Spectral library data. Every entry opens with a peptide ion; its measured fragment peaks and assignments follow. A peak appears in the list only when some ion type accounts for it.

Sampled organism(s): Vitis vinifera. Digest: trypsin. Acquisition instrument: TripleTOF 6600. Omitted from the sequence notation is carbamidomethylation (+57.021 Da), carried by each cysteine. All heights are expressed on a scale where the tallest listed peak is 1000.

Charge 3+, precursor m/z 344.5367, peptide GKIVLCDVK
[129.102, 176] <y1-H2O>
[130.087, 52] <y1-NH3>
[133.043, 148] <immonium C(cam)>
[147.113, 133] <y1>
[185.166, 34] <internal IV-CO>
[186.125, 123] <b2>
[213.162, 25] <internal IV>
[228.169, 25] <y2-H2O>
[242.188, 336] <internal KI>
[246.183, 276] <y2>
[256.186, 102] <b5^2>
[261.125, 134] <y4^2>
[271.215, 16] <a3>
[276.066, 89] <internal CD>
[281.199, 70] <b3-H2O>
[299.209, 112] <b3>
[317.667, 116] <y5^2>
[336.198, 43] <b6^2>
[341.254, 21] <internal KIV>
[361.209, 245] <y3>
[367.205, 16] <y6^2>
[370.283, 115] <a4>
[375.135, 52] <internal CDV>
[380.267, 16] <b4-H2O>
[381.251, 35] <b4-NH3>
[389.154, 37] <internal LCD>
[393.710, 14] <b7^2>
[398.278, 717] <b4>
[423.743, 29] <y7^2>
[483.366, 19] <a5>
[487.792, 13] <y8^2>
[503.231, 22] <y4-H2O>
[504.215, 43] <y4-NH3>
[511.362, 167] <b5>
[521.241, 1000] <y4>
[634.326, 185] <y5>
[635.339, 40] <y5 M+1>
[786.424, 14] <b7>
Certainty: 0.99